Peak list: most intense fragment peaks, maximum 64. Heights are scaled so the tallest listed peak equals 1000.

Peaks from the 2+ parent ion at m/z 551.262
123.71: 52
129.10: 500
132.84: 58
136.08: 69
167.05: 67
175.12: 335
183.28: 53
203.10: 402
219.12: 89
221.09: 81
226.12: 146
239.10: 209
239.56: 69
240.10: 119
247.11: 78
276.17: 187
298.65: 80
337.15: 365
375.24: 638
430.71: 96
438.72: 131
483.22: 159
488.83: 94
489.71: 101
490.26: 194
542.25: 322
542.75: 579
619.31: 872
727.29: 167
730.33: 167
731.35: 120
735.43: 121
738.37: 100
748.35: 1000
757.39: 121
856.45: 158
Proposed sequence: [Gln->pyro-Glu]-QNKEEDVTR
Confidence in the match: 0.99
Formula: C44H72N14O19 | Matched intensity: 63% | Neutral mass: 1100.509 Da
Matched peaks: 175.12 -> y1 | 276.17 -> y2 | 337.15 -> b3-NH3 | 375.24 -> y3 | 438.72 -> y7^2+ | 483.22 -> b4 | 490.26 -> y4 | 542.25 -> precursor-H2O^2+ | 542.75 -> precursor-NH3^2+ | 619.31 -> y5 | 727.29 -> b6 | 730.33 -> y6-H2O | 748.35 -> y6

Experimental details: This one is from Homo sapiens. Enzyme used for proteolysis: trypsin. Fragment ions were generated by HCD.